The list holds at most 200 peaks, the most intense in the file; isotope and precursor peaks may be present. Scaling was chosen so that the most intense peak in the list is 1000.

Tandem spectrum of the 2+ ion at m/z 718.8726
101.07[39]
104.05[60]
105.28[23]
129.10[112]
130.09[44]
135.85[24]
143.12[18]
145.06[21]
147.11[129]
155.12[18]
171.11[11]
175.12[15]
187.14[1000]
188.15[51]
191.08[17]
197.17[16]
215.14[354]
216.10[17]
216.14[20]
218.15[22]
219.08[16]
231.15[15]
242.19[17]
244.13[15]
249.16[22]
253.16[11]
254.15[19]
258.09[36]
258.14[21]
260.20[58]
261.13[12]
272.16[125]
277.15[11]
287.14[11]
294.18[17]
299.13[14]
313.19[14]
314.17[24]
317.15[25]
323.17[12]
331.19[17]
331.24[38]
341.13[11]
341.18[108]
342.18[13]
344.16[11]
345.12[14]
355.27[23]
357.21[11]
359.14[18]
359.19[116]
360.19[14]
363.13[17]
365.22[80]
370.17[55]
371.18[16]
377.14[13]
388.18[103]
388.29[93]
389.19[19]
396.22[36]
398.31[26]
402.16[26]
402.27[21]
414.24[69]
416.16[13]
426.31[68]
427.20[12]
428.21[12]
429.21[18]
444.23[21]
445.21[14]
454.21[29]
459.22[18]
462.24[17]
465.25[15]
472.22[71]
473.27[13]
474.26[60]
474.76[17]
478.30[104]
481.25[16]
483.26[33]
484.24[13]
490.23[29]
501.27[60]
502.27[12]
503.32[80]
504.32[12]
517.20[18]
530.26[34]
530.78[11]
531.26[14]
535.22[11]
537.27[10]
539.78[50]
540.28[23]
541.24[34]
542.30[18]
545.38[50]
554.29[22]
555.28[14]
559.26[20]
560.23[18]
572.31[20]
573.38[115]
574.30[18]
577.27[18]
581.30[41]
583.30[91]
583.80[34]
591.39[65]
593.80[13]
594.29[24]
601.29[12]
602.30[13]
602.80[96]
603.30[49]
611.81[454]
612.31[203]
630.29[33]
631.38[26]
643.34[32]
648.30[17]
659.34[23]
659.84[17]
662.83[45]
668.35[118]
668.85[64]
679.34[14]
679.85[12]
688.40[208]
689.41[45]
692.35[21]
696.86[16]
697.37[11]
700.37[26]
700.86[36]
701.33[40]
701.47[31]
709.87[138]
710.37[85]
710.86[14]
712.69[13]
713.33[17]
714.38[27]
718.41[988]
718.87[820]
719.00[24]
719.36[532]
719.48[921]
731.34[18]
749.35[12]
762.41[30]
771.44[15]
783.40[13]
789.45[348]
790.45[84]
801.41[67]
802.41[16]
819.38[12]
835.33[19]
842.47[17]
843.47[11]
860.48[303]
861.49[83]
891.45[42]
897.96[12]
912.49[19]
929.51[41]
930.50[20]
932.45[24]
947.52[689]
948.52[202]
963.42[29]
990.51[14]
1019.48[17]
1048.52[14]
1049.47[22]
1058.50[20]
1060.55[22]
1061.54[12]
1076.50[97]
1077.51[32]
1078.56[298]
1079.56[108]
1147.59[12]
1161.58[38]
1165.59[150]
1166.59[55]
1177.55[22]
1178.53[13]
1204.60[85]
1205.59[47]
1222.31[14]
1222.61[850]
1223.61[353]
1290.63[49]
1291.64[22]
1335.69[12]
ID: TLGSMSATGQDKIK
Confidence: firm, 99%
Matched intensity: 64%
Cleavages seen: 13 of 13
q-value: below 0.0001
Protein match: Acetylornithine and succinylornithine aminotransferase (Amuc_0872, B2UQH0)
Position in protein: 144-157
Protein's organism: Akkermansia muciniphila
Neutral mass: 1435.731 Da
Stretches of unproven order: none
What each peak is: a2+ = 187.14; y12+ = 1222.61; p++ = 718.87; y9+ = 947.52; y12++ = 611.81; b2+ = 215.14; y12+ M+1 = 1223.61; y7+ = 789.45; y8+ = 860.48; y10+ = 1078.56; y6+ = 688.40; y12++ M+1 = 612.31; y9+ M+1 = 948.52; y11+ = 1165.59; p-H2O++ = 709.87; y1+ = 147.11; b3+ = 272.16; y13++ = 668.35; b4+ = 359.19; y1-H2O+ = 129.10; b4-H2O+ = 341.18; y10+ M+1 = 1079.56; y12-H2O++ = 602.80; y3+ = 388.29; y11++ = 583.30; y12-H2O+ = 1204.60; p-H2O++ M+1 = 710.37; y7+ M+1 = 790.45; y8+ M+1 = 861.49; y4+ = 503.32; b5-H2O+ = 472.22; y13++ M+1 = 668.85; immonium M = 104.05; y9++ = 474.26; y2+ = 260.20; y11+ M+1 = 1166.59; a2+ M+1 = 188.15; y10++ = 539.78; b13+ = 1290.63; y12-H2O++ M+1 = 603.30; y6+ M+1 = 689.41; y1-NH3+ = 130.09; y9-H2O+ = 929.51; immonium Q = 101.07; y11++ M+1 = 583.80; b7-H2O+ = 630.29; b5+ = 490.23; y5+ = 631.38; internal-TGQD = 402.16; internal-SATG = 317.15; y13-H2O++ = 659.34; y10++ M+1 = 540.28; y10-H2O+ = 1060.55; b13+ M+1 = 1291.64; b12+ = 1177.55; internal-GS = 145.06; internal-LGS = 258.14; b6-H2O+ = 559.26; b2+ M+1 = 216.14; y9-H2O+ M+1 = 930.50; b3-H2O+ = 254.15; internal-LG-CO = 143.12; b8-H2O+ = 731.34; internal-GQDK = 429.21; internal-SM-CO = 191.08; y13-H2O++ M+1 = 659.84; y8-H2O+ = 842.47; b7+ = 648.30; internal-GSMS = 363.13; y9++ M+1 = 474.76; a5+ = 462.24; y2-H2O+ = 242.19; internal-SM = 219.08; y9-H2O++ = 465.25; y7-H2O+ = 771.44; internal-DK = 244.13; b4+ M+1 = 360.19; b4-H2O+ M+1 = 342.18; b8+ = 749.35; y13+ = 1335.69; y4+ M+1 = 504.32; y8-H2O+ M+1 = 843.47; internal-LG = 171.11; internal-TGQ = 287.14; internal-DKI = 357.21; y10-H2O++ = 530.78

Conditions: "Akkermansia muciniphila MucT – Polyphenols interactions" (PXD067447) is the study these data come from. Sample organism: Akkermansia muciniphila ATCC BAA-835. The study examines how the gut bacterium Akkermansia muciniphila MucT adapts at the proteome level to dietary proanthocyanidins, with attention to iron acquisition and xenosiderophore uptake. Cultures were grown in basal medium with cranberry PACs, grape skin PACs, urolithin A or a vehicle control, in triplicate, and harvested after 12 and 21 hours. Conditions of this sample: strain: MucT (ATCC BAA-835); material: cells; medium: basal medium; treatment: vehicle control; time: 21 h. Protein cleavage by trypsin. Fragmentation by HCD; spectra measured on Orbitrap Exploris 480.